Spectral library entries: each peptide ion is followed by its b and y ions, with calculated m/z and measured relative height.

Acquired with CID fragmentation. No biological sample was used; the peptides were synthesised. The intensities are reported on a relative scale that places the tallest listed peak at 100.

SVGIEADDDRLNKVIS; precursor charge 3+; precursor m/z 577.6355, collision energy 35
187.108	2	b2
244.129	1	b3
357.213	2	b4
472.780	2	y8 2+
623.325	6	y11 2+
687.847	12	y12 2+
744.389	2	y13 2+
772.899	100	y14 2+
813.428	1	b15 2+

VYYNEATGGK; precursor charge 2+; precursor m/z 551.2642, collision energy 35
204.134	1	y2
261.156	4	y3
263.139	27	b2
362.203	5	y4
420.198	5	y8 2+
426.202	5	b3
433.241	8	y5
501.730	9	y9 2+
540.245	2	b4
562.283	6	y6
669.288	3	b5
676.326	20	y7
740.325	2	b6
839.389	100	y8
955.416	2	b9
1002.453	6	y9

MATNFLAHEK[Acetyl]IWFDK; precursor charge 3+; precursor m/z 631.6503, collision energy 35
203.085	5	b2
262.140	2	y2
304.133	3	b3
354.689	2	y5 2+
409.208	3	y3
418.175	3	b4
504.263	2	y7 2+
508.237	1	b9 2+
565.244	4	b5
572.793	8	y8 2+
593.290	6	b10 2+
595.287	9	y4
608.311	18	y9 2+
649.832	2	b11 2+
664.854	19	y10 2+
678.328	2	b6
708.372	5	y5
738.388	29	y11 2+
742.871	3	b12 2+
749.365	1	b7
795.409	33	y12 2+
816.406	2	b13 2+
845.933	100	y13 2+
873.919	6	b14 2+
878.477	2	y6
881.452	69	y14 2+
886.424	2	b8
1007.520	3	y7

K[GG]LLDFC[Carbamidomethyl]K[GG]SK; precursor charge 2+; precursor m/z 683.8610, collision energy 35
234.145	2	y2
356.229	28	b2
392.195	1	y5 2+
469.313	33	b3
476.283	9	y3
506.250	3	y7 2+
562.792	5	y8 2+
567.292	5	b7 2+
584.340	41	b4
610.808	8	b8 2+
636.313	22	y4
731.409	13	b5
783.382	46	y5
891.439	4	b6
898.409	66	y6
1011.493	100	y7
1124.577	8	y8
1133.577	8	b7
1220.609	10	b8

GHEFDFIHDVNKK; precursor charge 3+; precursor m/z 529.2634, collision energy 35
195.088	24	b2
324.130	11	b3
370.706	21	y6 2+
389.251	1	y3
427.248	3	y7 2+
471.199	3	b4
488.319	10	y4
492.222	17	b8 2+
500.782	54	y8 2+
549.736	11	b9 2+
558.296	6	y9 2+
586.226	25	b5
599.270	4	b10 2+
603.346	19	y5
631.830	35	y10 2+
656.291	12	b11 2+
696.351	100	y11 2+
720.339	32	b12 2+
733.294	12	b6
740.405	19	y6
846.378	17	b7
853.489	1	y7
1197.532	3	b10

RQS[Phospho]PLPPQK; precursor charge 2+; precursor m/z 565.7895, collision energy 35
235.142	1	y4 2+
275.171	3	y2
285.167	12	b2
331.655	2	b5 2+
340.211	2	y6 2+
372.224	8	y3
380.181	3	b6 2+
428.707	2	b7 2+
452.165	16	b3
469.277	100	y4
487.739	11	y8 2+
492.737	8	b8 2+
549.218	10	b4
582.361	4	y5
662.302	74	b5
679.414	33	y6
759.355	2	b6
846.412	4	y7
856.408	2	b7
974.471	2	y8
984.466	9	b8

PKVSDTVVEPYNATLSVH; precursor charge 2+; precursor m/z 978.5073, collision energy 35
325.223	3	b3
342.177	4	y3
412.255	3	b4
455.261	4	y4
527.282	11	b5
556.309	5	y5
627.346	5	y6
628.330	12	b6
664.846	1	y12 2+
700.856	2	b13 2+
715.370	2	y13 2+
727.398	44	b7
741.389	7	y7
751.380	2	b14 2+
772.883	3	y14 2+
807.922	9	b15 2+
826.467	70	b8
851.438	4	b16 2+
865.933	2	y16 2+
900.973	16	b17 2+
904.452	4	y8
929.981	5	y17 2+
955.509	90	b9
1001.505	100	y9
1130.548	51	y10
1215.626	4	b11
1229.616	52	y11
1328.684	14	y12
1329.668	11	b12
1400.706	6	b13
1429.732	23	y13
1501.753	5	b14
1544.759	4	y14
1614.837	12	b15
1631.791	10	y15
1701.869	5	b16
1730.859	6	y16
1800.938	19	b17

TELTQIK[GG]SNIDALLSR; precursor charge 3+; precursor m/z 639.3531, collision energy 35
231.098	18	b2
244.663	5	y4 2+
262.151	10	y2
344.182	12	b3
375.235	25	y3
394.237	2	y7 2+
445.229	8	b4
451.259	3	y8 2+
464.759	7	b7 2+
488.319	21	y4
494.775	13	y9 2+
508.275	3	b8 2+
559.356	30	y5
565.296	9	b9 2+
573.288	14	b5
615.844	40	y10 2+
621.838	46	b10 2+
672.386	38	y11 2+
674.383	100	y6
679.352	8	b11 2+
686.372	27	b6
714.870	9	b12 2+
736.415	8	y12 2+
771.412	12	b13 2+
786.939	33	y13 2+
787.467	68	y7
827.954	7	b14 2+
843.481	70	y14 2+
871.470	3	b15 2+
901.510	8	y8
908.002	3	y15 2+
928.510	15	b7
988.542	16	y9
1015.542	3	b8
1129.585	2	b9

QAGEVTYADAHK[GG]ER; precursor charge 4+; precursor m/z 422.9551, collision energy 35
182.771	1	y3 3+
314.158	2	y7 3+
368.512	36	y8 3+
377.701	9	y5 2+
386.167	5	b4
402.195	21	y9 3+
435.215	9	y6 2+
470.733	43	y7 2+
485.235	13	b5
497.239	1	y12 3+
552.265	100	y8 2+
586.283	6	b6
602.789	19	y9 2+
652.323	2	y10 2+

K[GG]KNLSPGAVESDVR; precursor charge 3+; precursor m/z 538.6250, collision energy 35
175.119	2	y1
274.187	28	y2
303.148	1	y5 2+
343.203	10	b5 2+
352.682	5	y6 2+
371.240	1	b2
389.214	4	y3
391.730	6	b6 2+
420.240	5	b7 2+
455.759	39	b8 2+
465.238	100	y9 2+
476.246	16	y4
505.293	63	b9 2+
508.754	4	y10 2+
569.814	14	b10 2+
598.367	3	b4
605.289	38	y5
613.330	7	b11 2+
670.844	40	b12 2+
685.399	43	b5
686.365	14	y13 2+
704.357	16	y6
720.378	2	b13 2+
775.394	3	y7
832.416	6	y8
839.473	1	b7
910.510	4	b8
929.469	10	y9

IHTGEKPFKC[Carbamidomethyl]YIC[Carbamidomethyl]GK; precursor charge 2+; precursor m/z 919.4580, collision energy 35
352.198	5	b3
364.165	16	y3
464.723	2	y7 2+
477.249	6	y4
519.790	1	b9 2+
538.262	15	b5
586.783	2	y9 2+
640.312	9	y5
650.831	2	y10 2+
666.357	18	b6
681.337	1	b11 2+
715.352	5	y11 2+
737.879	3	b12 2+
743.863	2	y12 2+
763.410	4	b7
794.387	61	y13 2+
800.343	19	y6
817.895	16	b13 2+
846.405	20	b14 2+
862.916	28	y14 2+
910.478	100	b8
928.438	5	y7
1038.573	9	b9
1075.506	3	y8
1172.559	74	y9
1198.604	4	b10
1300.654	25	y10
1361.667	8	b11
1429.697	3	y11
1474.751	26	b12
1486.718	14	y12
1587.766	14	y13